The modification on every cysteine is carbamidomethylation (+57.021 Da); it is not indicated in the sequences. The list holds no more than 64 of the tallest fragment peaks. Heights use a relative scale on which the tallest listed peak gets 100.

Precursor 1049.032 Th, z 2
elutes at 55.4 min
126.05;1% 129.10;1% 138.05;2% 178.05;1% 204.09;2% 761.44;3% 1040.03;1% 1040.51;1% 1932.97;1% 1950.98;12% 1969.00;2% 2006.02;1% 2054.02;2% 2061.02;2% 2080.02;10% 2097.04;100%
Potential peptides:
1. AITNTNYGICLDSRRSKQ (prob. 0.60)
Measured neutral mass: 2096.049 Da
Ion assignments:
y6	761.44
precursor-H2O++	1040.03
precursor-NH3++	1040.51
b17-H2O	1932.97
b17	1950.98
precursor	2097.04

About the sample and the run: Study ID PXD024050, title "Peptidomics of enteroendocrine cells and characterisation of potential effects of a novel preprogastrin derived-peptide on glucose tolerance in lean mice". Derived from Mus musculus. Note that the peptides were measured with no protease digestion. Run on Q Exactive.